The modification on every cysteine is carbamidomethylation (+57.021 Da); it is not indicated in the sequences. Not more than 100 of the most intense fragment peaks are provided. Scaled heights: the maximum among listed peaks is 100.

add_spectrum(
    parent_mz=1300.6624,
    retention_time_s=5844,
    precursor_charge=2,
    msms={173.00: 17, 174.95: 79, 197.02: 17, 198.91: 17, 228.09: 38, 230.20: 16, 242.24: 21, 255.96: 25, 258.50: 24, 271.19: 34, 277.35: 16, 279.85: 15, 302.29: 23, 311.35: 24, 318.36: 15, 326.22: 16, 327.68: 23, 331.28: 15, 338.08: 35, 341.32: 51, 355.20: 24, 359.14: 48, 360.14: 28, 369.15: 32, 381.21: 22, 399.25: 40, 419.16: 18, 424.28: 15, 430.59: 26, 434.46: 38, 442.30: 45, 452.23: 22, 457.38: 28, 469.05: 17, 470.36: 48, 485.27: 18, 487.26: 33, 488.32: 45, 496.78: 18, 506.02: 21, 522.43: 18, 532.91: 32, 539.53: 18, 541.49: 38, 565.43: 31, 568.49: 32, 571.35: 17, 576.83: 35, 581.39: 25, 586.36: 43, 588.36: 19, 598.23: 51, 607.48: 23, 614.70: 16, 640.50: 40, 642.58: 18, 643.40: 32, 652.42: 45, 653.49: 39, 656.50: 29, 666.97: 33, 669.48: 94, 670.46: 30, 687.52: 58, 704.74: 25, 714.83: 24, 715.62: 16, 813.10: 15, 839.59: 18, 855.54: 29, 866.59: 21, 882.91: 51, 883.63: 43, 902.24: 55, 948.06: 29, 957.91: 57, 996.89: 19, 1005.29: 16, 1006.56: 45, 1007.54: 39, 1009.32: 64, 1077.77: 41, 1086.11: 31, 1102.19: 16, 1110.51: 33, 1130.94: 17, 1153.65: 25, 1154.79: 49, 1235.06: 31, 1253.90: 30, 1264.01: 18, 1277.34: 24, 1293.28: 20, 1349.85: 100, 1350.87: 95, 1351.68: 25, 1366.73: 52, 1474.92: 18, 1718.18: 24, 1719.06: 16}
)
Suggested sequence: VQTDAATPVPSAIPVFPAANWYER
Confidence in the match: 90%
Modifications: none
Theoretical neutral mass: 2599.3071 Da
Explained intensity: 24%
Cleavages seen: 7 of 23
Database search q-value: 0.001
Neutral mass: 2599.310 Da
Peak identities:
- 1006.56: y(8)
- 1153.65: y(9)
- 1349.85: y(11)
- 1718.18: y(15)
- 957.91: y(17)^2
- 228.09: b(2)
- 586.36: b(6)
- 687.52: b(7)
- 883.63: b(9)
- 311.35: b(3)-H2O
- 669.48: b(7)-H2O
- 866.59: b(9)-NH3
- 855.54: a(9)
- 670.46: b(7)-H2O isotope
- 1350.87: y(11) isotope
- 1719.06: y(15) isotope

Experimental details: This one is from Methylorubrum extorquens PA1. Experimental condition: strain: PA1; material: bacterial cells. Peptides were generated by digestion with trypsin. Fragment spectra were generated by HCD and measured on Orbitrap Fusion. MS2 resolution: low (0.5 m/z tolerance).